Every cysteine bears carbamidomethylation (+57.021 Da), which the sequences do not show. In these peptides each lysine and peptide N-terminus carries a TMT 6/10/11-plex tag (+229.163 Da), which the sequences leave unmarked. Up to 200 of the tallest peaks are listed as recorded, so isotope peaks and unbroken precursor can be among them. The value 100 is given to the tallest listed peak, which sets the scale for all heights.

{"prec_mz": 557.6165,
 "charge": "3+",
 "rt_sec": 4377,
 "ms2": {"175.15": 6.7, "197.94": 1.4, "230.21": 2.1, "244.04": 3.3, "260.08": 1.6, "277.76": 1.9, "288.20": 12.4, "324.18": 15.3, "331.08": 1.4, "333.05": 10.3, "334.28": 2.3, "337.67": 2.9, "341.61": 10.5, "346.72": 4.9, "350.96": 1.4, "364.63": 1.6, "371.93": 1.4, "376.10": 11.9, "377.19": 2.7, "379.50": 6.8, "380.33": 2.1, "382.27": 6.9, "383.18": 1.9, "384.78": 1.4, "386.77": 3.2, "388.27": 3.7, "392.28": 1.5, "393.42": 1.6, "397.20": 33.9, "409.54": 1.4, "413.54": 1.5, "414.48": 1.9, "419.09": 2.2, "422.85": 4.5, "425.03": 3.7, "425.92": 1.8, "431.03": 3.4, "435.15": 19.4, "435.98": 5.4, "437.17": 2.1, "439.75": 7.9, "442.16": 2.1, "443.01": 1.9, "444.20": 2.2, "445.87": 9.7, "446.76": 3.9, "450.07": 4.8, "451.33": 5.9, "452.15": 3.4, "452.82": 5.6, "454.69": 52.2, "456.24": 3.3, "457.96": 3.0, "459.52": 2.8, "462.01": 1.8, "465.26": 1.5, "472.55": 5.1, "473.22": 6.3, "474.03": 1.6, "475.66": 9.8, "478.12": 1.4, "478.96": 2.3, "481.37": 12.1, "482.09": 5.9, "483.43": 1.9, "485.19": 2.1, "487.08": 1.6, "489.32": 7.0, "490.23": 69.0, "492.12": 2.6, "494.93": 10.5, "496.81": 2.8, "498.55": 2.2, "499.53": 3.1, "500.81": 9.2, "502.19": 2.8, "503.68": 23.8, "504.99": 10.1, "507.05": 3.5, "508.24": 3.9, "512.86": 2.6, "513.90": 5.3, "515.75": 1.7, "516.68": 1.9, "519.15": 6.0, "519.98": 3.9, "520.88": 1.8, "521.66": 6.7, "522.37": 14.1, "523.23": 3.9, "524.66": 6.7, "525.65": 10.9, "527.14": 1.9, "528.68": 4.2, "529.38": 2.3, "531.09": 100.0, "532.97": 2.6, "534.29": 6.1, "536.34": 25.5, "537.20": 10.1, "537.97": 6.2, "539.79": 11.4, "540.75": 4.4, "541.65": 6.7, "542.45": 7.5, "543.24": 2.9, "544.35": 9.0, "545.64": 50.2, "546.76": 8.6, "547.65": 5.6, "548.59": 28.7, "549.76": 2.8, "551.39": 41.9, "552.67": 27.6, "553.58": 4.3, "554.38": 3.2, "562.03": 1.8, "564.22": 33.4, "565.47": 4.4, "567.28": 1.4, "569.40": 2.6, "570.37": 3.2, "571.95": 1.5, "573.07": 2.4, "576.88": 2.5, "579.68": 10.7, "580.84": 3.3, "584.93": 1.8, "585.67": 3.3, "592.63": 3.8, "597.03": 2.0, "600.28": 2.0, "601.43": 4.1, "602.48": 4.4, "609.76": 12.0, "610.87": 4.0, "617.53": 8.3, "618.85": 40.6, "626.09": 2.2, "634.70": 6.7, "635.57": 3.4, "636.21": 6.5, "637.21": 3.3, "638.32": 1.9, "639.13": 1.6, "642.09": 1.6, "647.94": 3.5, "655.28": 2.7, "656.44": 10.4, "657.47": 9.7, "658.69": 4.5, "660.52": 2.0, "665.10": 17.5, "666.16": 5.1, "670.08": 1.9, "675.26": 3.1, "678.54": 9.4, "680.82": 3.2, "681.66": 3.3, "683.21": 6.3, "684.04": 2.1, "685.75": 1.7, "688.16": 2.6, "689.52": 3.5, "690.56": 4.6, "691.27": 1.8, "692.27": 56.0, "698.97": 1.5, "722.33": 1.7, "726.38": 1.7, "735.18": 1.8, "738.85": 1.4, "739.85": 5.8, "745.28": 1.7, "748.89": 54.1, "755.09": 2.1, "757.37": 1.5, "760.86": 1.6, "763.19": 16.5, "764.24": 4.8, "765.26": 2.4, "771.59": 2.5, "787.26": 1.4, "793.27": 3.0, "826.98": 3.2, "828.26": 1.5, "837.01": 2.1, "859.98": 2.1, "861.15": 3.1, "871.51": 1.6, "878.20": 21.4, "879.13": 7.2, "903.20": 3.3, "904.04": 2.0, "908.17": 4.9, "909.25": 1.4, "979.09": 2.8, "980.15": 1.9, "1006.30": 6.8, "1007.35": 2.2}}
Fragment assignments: 288.20 is y2, 435.15 is y3, 564.22 is y4, 692.27 is y5, 763.19 is y6, 878.20 is y7, 1006.30 is y8, 503.68 is y8^2+, 450.07 is b2, 665.10 is b4, 793.27 is b5, 397.20 is b5^2+, 454.69 is b6^2+, 490.23 is b7^2+, 618.85 is b9^2+, 748.89 is b11^2+, 445.87 is b6-18^2+, 481.37 is b7-18^2+, 609.76 is b9-18^2+, 551.39 is prec-18^3+, 435.98 is y3 iso1, 666.16 is b4 iso1, 764.24 is y6 iso1, 879.13 is y7 iso1, 1007.35 is y8 iso1
ID: GYSQQDAQEFLR [very high]
Modified residues: only the fixed ones
Chemical formula: C70[13C]4H112N19[15N]O24
Cleavages seen: 9 of 11
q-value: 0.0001
Measured neutral mass: 1669.828 Da

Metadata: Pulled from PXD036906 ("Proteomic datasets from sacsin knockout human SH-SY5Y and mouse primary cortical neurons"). The sample comes from Mus musculus. The peptides result from digestion with trypsin. Peptides were fragmented with CID. MS2 resolution: low (0.5 m/z tolerance).